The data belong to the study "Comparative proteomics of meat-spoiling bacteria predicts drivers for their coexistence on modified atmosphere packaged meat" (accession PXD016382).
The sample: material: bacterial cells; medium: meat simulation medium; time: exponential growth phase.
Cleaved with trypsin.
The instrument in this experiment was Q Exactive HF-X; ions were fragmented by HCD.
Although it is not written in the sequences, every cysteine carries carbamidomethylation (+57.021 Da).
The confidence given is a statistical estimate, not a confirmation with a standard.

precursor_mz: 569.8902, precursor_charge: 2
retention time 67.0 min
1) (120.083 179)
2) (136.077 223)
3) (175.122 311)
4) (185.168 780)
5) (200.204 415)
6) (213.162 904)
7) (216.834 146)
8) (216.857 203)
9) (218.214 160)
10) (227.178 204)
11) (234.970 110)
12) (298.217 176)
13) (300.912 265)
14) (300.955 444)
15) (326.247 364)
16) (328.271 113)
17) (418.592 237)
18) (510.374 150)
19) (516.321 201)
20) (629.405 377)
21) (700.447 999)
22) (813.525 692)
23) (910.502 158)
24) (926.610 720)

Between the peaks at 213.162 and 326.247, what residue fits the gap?
The step is 113.085; leucine or isoleucine (L/I) has residue mass 113.084 and matches it.

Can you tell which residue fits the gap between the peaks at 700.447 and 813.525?
The difference is 113.078, which corresponds to leucine or isoleucine (L/I), residue mass 113.084.

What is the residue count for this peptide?
Residue count: 10.

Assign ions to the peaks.
175.122: y(1) +R, 516.321: y(4) +ILD, 629.405: y(5) +I, 700.447: y(6) +A, 813.525: y(7) +L, 926.610: y(8) +I, 213.162: b(2) +IV, 326.247: b(3) +I, 510.374: b(5) +LA, 185.168: a(2), 227.178: int. IL, 298.217: int. ILA

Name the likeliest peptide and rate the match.
IVILAIILDR
Conf.: almost certain, 98%